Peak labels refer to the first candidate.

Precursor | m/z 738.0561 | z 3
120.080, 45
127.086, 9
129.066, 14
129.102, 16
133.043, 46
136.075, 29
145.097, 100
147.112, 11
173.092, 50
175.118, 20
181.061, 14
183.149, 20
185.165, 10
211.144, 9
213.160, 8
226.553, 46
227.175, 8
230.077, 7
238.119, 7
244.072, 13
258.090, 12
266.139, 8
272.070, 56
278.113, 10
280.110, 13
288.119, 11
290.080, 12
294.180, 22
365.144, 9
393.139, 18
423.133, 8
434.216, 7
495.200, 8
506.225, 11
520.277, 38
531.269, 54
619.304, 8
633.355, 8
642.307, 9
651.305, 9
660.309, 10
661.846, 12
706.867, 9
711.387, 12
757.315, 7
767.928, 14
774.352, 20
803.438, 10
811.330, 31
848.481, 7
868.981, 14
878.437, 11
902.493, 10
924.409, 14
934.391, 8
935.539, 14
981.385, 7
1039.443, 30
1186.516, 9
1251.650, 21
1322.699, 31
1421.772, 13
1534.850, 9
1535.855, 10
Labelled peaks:
| m/z | ion |
|---|---|
| 147.112 | y1+ +K |
| 294.180 | y2+ +F |
| 520.277 | y4+ +PE |
| 633.355 | y5+ +L |
| 848.481 | y7+ +SK |
| 1251.650 | y11+ |
| 1322.699 | y12+ +A |
| 661.846 | y12++ |
| 1421.772 | y13+ +V |
| 711.387 | y13++ |
| 1534.850 | y14+ +L |
| 767.928 | y14++ |
| 173.092 | b2+ +TA |
| 288.119 | b3+ +D |
| 129.102 | y1-H2O+ |
| 660.309 | b7-H2O+ |
| 145.097 | a2+ |
| 230.077 | int DGG |
| 278.113 | int GGY |
| 393.139 | int DGGY |
| 120.080 | immonium F |
| 136.075 | immonium Y |
| 1535.855 | y14+ isotope |
Ranking:
- TADGGYILVASTQSSKLPEFK (confidence 99%)
Modified residues: none; Chemical formula: C99H158N24O33; Mass error: +1.9 ppm; Explained intensity: 44%; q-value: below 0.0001; Observed mass: 2211.146 Da; Order not shown by the fragments: T1-A2, G4-I7, S11-S14, S15-K16, P18-E19

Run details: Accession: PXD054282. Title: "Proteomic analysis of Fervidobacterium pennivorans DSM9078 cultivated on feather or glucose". The specimen is from Fervidobacterium pennivorans DSM 9078. Sample details: strain: DSM 9078; genome: CP003260. Peptides were generated by digestion with trypsin. Instrument used: Orbitrap Exploris 480.